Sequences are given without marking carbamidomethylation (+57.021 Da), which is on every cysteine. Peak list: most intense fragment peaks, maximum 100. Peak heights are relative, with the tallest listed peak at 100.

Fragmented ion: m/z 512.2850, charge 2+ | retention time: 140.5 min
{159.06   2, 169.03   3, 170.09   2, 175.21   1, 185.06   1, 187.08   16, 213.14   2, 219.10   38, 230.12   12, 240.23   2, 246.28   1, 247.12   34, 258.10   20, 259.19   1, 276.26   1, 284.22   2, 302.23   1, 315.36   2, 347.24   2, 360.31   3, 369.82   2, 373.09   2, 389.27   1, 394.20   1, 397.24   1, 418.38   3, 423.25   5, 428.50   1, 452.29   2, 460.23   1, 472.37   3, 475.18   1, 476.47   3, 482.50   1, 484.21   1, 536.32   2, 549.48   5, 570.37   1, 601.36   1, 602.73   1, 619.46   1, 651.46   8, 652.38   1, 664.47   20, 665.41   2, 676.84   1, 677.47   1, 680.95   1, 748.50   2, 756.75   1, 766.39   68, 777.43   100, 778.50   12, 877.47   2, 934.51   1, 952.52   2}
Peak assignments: 347.24 [y3 +SLK] | 418.38 [y4 +A] | 549.48 [y5 +M] | 664.47 [y6 +D] | 777.43 [y7 +I] | 247.12 [b2 +FV] | 360.31 [b3 +I] | 877.47 [b8] | 230.12 [b2-17] | 219.10 [a2] | 665.41 [y6 13C] | 778.50 [y7 13C]
Likeliest peptide: FVIDMASLK (99%)
Modifications: none | Formula: C47H78N10O13S | Calculated mass: 1022.5471 Da | Precursor mass error: +8.2 ppm | Matched intensity: 57% | Backbone bonds with an ion: 6 of 8 | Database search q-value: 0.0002 | Species: Leishmania donovani | Residues the ladder does not order: F1-V2, S7-L8

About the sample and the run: The sample was obtained from Leishmania donovani. The sample: strain: HU3; material: promastigote cells; time: mid-logarithmic growth phase; medium: RPMI with 10% fetal bovine serum and hemin. The proteins had been digested by trypsin. Measurements were performed with LTQ Orbitrap Velos as the instrument. The fragment scans are low resolution (about ±0.5 m/z).